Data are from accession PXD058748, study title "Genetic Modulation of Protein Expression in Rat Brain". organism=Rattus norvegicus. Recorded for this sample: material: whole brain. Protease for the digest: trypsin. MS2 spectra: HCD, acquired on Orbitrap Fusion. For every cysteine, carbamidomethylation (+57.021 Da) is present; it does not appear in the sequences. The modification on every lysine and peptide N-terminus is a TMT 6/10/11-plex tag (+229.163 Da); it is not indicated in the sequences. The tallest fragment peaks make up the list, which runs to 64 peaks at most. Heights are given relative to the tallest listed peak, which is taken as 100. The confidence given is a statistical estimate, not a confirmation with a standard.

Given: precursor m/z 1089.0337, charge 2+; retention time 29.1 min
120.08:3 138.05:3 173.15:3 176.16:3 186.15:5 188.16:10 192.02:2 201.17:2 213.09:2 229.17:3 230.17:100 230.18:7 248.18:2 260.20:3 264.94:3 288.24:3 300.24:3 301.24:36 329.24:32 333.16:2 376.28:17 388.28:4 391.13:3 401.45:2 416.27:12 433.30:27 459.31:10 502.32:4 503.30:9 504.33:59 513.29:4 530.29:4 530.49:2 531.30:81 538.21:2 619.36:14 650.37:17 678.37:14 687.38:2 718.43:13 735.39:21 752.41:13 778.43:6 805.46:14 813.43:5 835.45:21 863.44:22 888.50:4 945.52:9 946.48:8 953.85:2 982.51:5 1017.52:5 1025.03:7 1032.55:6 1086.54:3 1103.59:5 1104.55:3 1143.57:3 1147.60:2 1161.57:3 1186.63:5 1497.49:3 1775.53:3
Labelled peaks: 230.17 is intact tag, 531.30 is b3, 504.33 is y3, 301.24 is a1, 329.24 is b1, 433.30 is y2, 863.44 is b6, 835.45 is a6, 735.39 is b5, 376.28 is y1, 650.37 is a4, 619.36 is y4, 678.37 is b4, 805.46 is y6, 718.43 is y5, 416.27 is b2, 945.52 is y8-CH4SO, 503.30 is a3, 946.48 is b7-CH4SO, 1032.55 is y9-CH4SO, 1017.52 is b8-CH4SO, 1103.59 is y10-CH4SO, 513.29 is b3-H2O, 888.50 is y7-CH4SO, 388.28 is a2, 1104.55 is b9-CH4SO, 120.08 is imm F, 1161.57 is b10-CH4SO, 333.16 is int. FGQ
Best hit: VSDFGQM(ox)ASGM(ox)SVDAGK, high
PTMs: oxidation on M7 and oxidation on M11; Formula: C85[13C]8H151N21[15N]2O32S2; Monoisotopic mass: 2176.0546 Da; Precursor error: -0.8 ppm; Intensity explained: 80%; Backbone bonds with an ion: 12 of 16; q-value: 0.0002; Protein match: Microtubule-associated protein 2 (Map2, P15146); Location: 1057-1073; Observed mass: 2176.053 Da; Order not fixed by the main ion series: M7-M11